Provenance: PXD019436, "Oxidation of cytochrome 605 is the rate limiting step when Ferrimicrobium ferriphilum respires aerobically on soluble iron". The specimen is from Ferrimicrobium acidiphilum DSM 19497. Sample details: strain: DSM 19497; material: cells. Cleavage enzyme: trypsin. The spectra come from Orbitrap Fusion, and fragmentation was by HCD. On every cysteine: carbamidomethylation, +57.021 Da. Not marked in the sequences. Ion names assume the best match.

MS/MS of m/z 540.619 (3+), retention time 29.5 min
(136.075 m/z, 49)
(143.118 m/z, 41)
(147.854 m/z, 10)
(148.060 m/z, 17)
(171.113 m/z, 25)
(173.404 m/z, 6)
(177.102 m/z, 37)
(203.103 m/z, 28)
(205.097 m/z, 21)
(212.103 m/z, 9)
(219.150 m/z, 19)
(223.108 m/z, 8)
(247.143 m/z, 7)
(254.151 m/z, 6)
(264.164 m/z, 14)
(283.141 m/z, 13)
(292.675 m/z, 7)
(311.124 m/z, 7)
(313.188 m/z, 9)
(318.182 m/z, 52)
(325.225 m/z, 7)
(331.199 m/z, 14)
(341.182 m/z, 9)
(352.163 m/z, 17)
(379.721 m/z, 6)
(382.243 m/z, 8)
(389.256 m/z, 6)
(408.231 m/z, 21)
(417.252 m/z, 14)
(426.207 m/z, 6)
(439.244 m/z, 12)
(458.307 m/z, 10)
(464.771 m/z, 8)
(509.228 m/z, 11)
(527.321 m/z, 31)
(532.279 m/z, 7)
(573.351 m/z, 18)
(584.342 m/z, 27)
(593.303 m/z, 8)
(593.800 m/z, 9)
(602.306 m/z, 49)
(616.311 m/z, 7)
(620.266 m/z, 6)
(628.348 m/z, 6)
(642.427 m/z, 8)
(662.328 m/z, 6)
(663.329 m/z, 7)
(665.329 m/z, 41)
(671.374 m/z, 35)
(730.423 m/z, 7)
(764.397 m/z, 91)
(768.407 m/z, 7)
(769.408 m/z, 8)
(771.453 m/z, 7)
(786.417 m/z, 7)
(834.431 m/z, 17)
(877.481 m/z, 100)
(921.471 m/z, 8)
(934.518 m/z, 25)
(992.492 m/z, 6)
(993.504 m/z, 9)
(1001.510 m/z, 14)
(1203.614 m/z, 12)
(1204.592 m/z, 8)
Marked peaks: 203.10 y2 +PS, 331.20 y3 +K, 527.32 y5 +PV, 264.16 y5(2+), 584.34 y6 +G, 292.68 y6(2+), 671.37 y7 +S, 834.43 y8 +Y, 921.47 y9 +S, 1203.61 y12 +PNA, 602.31 y12(2+), 171.11 b2 +AV, 318.18 b3 +F, 417.25 b4 +V, 628.35 b6 +PN, 786.42 b8 +AS, 313.19 y3-H2O, 593.30 y12-H2O(2+), 768.41 b8-H2O, 143.12 a2, 389.26 a4, 212.10 internal PN, 219.15 internal VF-CO, 247.14 internal VF, 254.15 internal GPV, 283.14 internal PNA, 325.23 internal PVK, 341.18 internal SGPV, 382.24 internal GPVK, 620.27 internal PNASYS, 136.08 immonium Y, 593.80 y12-H2O(2+) M+1
Proposed peptide: AVFVPNASYSGPVKPS (99%)
Monoisotopic mass: 1618.8355 Da
Intensity explained: 50%
Taxon: Ferrimicrobium acidiphilum
Termini: one end was not made by the enzyme
Stretches of unproven order: A1-V2, P5-N6, P12-V13, P15-S16